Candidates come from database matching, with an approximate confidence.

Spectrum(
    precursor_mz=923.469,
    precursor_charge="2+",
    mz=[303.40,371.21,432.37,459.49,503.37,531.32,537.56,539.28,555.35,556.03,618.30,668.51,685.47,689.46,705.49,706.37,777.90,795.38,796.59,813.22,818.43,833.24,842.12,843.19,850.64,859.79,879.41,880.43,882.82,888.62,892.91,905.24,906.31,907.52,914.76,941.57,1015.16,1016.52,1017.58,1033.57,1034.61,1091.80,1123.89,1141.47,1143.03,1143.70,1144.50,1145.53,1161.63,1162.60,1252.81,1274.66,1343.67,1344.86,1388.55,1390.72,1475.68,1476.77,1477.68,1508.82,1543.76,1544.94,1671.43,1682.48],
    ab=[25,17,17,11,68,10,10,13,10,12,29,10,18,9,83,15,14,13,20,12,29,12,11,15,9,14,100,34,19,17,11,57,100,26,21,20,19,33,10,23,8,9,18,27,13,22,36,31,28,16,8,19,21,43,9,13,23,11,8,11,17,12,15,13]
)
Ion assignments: 303.40 -> y2, 432.37 -> y3, 503.37 -> y4, 618.30 -> y5, 705.49 -> y6, 818.43 -> y7, 905.24 -> y8, 1033.57 -> y9, 1161.63 -> y10, 1274.66 -> y11, 1388.55 -> y12, 1475.68 -> y13, 859.79 -> y15^2, 371.21 -> b3, 685.47 -> b6, 941.57 -> b8, 1141.47 -> b10, 1343.67 -> b12, 1543.76 -> b14, 1016.52 -> y9-NH3, 555.35 -> b5-NH3, 668.51 -> b6-NH3, 795.38 -> b7-H2O, 796.59 -> b7-NH3, 914.76 -> precursor-H2O^2, 706.37 -> y6+i, 1017.58 -> y9-NH3+i, 1034.61 -> y9+i, 1162.60 -> y10+i, 1476.77 -> y13+i, 1544.94 -> b14+i
Ranked matches:
#1 KQ(+0.98)ISNLQQSISDAEQR | 0.85
#2 another sequence or form | 0.15
Calculated mass: 1844.9228 Da | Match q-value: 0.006 | Protein match: Keratin, type II cytoskeletal 1 (KRT1, P04264) | Taxon: Homo sapiens | Residues the ladder does not order: Q2-I3, Q15-R16

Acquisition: Species sampled: Serendipita vermifera MAFF 305830. Digestion was done with trypsin. Low-resolution MS/MS; allow 0.5 m/z on fragment masses.